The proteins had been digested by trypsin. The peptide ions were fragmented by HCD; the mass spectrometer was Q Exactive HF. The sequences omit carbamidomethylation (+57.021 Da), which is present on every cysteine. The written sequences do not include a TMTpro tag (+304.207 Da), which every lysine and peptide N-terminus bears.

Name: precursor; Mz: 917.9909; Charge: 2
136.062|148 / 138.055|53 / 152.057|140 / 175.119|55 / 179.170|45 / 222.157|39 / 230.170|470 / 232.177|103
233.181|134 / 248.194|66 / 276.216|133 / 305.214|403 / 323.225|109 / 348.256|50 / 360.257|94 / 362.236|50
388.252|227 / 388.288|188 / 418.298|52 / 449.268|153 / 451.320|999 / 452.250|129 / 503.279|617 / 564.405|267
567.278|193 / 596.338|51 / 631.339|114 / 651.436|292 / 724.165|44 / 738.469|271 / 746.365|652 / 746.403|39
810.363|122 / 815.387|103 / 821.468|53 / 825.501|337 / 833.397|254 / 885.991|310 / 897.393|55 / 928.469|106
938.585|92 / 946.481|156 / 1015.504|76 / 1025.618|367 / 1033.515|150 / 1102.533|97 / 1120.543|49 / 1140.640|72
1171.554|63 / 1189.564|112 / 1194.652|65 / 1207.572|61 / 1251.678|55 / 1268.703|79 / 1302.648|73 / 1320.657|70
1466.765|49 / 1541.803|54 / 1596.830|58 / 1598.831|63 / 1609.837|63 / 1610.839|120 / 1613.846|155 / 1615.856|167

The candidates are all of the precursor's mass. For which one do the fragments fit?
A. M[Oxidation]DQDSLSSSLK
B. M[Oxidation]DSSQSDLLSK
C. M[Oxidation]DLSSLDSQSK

Answer A: M[Oxidation]DQDSLSSSLK. b and y ions matched in the spectrum: 13 for A, 5 for B and 4 for C.

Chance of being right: 0.99
Labelled peaks: 451.320 is y1 | 746.365 is b4-CH4SO | 503.279 is b2-CH4SO | 305.214 is tag ion | 1025.618 is y7 | 825.501 is y5 | 885.991 is prec-CH4SO(2+) | 651.436 is y3 | 738.469 is y4 | 564.405 is y2 | 833.397 is b5-CH4SO | 567.278 is b2 | 946.481 is b6-CH4SO | 1033.515 is b7-CH4SO | 452.250 is b1 | 810.363 is b4 | 631.339 is b3-CH4SO | 938.585 is y6 | 1268.703 is y9 | 1140.640 is y8 | 1320.657 is b10-CH4SO | 1207.572 is b9-CH4SO | 1251.678 is y9-NH3 | 897.393 is b5 | 1120.543 is b8-CH4SO